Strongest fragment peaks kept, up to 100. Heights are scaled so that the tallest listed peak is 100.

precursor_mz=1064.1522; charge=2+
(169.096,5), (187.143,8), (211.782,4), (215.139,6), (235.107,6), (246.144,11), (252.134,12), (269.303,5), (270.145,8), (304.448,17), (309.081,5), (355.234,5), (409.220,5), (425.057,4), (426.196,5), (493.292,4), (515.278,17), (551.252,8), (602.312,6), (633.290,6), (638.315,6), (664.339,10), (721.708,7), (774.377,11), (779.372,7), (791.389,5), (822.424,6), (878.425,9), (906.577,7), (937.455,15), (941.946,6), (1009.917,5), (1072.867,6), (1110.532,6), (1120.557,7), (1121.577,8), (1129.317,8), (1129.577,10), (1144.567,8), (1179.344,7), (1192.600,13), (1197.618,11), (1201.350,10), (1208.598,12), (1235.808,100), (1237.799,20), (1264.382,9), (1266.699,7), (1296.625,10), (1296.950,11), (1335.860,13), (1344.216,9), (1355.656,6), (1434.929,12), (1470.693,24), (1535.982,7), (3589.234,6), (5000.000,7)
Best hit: LAGLLDLNNAILQLVKKYK - tentative, 60% or other - tentative, 40%
Marked peaks: 355.234 (b4), 906.577 (y7)

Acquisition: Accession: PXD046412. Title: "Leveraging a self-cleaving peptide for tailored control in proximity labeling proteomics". Organism of origin: Homo sapiens. Conditions of this sample: material: cells; extract: streptavidin pull-down of biotinylated proteins. Enzymatic digestion was performed using trypsin. Data were collected on Q Exactive HF. Fragment peaks have been charge-reduced to 1+ wherever their charge could be determined.